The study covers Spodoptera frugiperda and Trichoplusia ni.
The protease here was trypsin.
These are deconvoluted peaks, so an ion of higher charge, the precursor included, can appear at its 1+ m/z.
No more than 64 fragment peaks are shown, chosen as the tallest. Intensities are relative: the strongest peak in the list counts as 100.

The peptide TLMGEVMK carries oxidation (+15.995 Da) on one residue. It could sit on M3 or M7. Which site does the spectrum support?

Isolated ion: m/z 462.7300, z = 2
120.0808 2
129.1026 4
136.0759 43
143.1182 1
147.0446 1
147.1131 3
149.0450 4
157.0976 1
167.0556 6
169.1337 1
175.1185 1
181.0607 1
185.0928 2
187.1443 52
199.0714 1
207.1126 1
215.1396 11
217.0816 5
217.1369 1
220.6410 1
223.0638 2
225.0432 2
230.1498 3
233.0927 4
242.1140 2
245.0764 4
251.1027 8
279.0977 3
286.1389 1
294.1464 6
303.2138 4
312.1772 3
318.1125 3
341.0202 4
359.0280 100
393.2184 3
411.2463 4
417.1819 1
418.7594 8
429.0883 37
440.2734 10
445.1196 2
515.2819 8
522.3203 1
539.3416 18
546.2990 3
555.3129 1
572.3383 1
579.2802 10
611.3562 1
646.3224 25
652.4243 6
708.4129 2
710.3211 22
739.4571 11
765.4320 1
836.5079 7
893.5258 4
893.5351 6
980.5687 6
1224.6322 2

The position is M7, as in TLMGEVM[Oxidation]K. Fits M7, not M3: y2 at 294.1464, y3 at 393.2184 and y5 at 579.2802.

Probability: 0.98
Interpreted peaks: 187.14 [a2]; 646.32 [y6-CH4SO]; 710.32 [y6]; 215.14 [b2]; 579.28 [y5]; 515.28 [y5-CH4SO]; 294.15 [y2]; 129.10 [y1-H2O]; 318.11 [int(MGE)]; 230.15 [y2-CH4SO]; 393.22 [y3]; 147.11 [y1]; 417.18 [int(MGEV)]; 286.14 [int(GEV)]